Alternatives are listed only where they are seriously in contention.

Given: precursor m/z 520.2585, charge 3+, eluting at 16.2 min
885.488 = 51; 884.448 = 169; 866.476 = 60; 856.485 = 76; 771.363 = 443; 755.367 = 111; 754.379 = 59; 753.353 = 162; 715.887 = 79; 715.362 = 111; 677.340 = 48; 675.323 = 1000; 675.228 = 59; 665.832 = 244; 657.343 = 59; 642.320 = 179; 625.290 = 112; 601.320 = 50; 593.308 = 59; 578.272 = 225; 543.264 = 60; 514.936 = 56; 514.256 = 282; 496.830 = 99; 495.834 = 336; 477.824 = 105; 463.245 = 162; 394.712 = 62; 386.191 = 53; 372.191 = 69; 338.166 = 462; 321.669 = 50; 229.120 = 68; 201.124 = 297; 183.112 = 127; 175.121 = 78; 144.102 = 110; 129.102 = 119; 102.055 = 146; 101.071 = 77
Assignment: EVEREQLPDKC(cam)R - 0.99
Calculated monoisotopic mass: 1557.7569 Da
Precursor error: -2.1 ppm
Protein: Alpha-2-macroglobulin-like protein 1 (A2ML1, A8K2U0)
Taxon: Homo sapiens
Order taken from the database: E5-Q6, K10-C11
What each peak is: 175.12 is y(1), 463.25 is y(3), 578.27 is y(4), 675.32 is y(5), 338.17 is y(5)^2+, 394.71 is y(6)^2+, 601.32 is y(9)^2+, 665.83 is y(10)^2+, 715.36 is y(11)^2+, 229.12 is b(2), 514.26 is b(4), 771.36 is b(6), 386.19 is b(6)^2+, 884.45 is b(7), 625.29 is b(5)-18, 753.35 is b(6)-18, 102.06 is a(1), 201.12 is a(2), 101.07 is imm Q

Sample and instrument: Sample species: Homo sapiens. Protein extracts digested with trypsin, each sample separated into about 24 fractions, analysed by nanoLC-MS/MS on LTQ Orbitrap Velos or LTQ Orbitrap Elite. The sample was digested using trypsin. Fragmentation technique: HCD.